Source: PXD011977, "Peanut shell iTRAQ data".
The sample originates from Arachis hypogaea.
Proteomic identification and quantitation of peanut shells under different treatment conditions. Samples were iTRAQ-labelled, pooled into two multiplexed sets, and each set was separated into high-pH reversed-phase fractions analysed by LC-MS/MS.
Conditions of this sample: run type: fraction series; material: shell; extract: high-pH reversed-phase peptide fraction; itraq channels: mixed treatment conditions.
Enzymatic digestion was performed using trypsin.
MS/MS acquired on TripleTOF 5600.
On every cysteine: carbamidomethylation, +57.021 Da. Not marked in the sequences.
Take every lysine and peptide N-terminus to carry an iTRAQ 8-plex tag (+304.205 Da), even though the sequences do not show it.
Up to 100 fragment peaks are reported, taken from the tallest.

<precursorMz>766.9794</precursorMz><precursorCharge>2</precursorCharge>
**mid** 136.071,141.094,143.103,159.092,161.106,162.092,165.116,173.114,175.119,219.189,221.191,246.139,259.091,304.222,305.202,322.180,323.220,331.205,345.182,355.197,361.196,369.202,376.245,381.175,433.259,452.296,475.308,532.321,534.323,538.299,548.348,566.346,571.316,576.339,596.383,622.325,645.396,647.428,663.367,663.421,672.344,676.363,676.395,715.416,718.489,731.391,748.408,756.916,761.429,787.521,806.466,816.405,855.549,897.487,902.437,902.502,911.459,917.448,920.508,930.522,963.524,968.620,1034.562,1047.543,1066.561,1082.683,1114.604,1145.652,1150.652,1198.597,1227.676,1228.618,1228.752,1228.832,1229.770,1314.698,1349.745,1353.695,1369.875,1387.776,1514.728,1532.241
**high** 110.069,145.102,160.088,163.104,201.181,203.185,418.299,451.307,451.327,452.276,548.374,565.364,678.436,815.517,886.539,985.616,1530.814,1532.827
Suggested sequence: FLLHAVPK
Probability correct: 99%
Runners-up: none
Modified residues: only the fixed ones; Formula: C60[13C]14H121N17[15N]2O15; Explained intensity: 19%; Bonds covered: 7 of 7; Neutral mass: 1531.944 Da; Order taken from the database: none
Marked peaks:
| m/z | ion |
|---|---|
| 110.07 | imm. H |
| 452.28 | b1+ |
| 548.37 | y2+ |
| 565.36 | b2+ |
| 647.43 | y3+ |
| 678.44 | b3+ |
| 718.49 | y4+ |
| 815.52 | b4+ |
| 855.55 | y5+ |
| 886.54 | b5+ |
| 968.62 | y6+ |
| 985.62 | b6+ |
| 1082.68 | b7+ |